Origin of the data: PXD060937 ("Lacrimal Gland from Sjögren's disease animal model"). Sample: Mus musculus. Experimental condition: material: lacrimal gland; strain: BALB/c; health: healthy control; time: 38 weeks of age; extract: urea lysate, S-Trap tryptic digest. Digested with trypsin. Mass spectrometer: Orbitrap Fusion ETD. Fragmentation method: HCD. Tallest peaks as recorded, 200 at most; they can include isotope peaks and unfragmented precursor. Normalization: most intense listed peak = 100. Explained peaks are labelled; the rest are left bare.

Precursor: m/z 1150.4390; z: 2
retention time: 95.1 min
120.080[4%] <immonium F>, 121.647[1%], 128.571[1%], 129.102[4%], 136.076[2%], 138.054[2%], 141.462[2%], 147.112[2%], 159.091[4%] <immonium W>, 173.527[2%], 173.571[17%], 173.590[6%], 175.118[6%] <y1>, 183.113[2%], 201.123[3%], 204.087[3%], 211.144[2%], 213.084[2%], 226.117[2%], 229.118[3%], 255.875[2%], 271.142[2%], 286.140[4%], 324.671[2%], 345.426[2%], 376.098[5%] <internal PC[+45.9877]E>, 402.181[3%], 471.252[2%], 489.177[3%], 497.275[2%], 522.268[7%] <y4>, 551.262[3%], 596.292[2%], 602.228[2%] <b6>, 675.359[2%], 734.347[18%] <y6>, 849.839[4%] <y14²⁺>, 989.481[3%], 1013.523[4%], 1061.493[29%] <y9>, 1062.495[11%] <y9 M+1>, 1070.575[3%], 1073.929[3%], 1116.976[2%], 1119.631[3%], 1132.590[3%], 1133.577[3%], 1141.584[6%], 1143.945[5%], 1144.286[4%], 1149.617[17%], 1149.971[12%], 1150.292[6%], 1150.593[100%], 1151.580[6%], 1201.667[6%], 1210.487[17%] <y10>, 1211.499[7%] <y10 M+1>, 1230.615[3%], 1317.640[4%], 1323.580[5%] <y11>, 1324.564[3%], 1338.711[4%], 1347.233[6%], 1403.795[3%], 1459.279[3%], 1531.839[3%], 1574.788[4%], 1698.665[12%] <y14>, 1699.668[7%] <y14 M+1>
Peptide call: GEGWGDPC[+45.9877]ELC[+45.9877]PTEPDEAFR 90%
PTMs: methylthio (MMTS) blocking on C8 and methylthio (MMTS) blocking on C11
Formula: C96H138N24O34S4
Calculated mass: 2298.8690 Da
Precursor mass error: -2.4 ppm
Explained intensity: 31%
Cleavages seen: 7 of 19
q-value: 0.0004
From protein: Fibrillin-1 (Fbn1, Q61554)
Neutral mass: 2298.863 Da
Order not fixed by the main ion series: G1-D6, P7-E9, P12-E14, P15-D16, E17-F19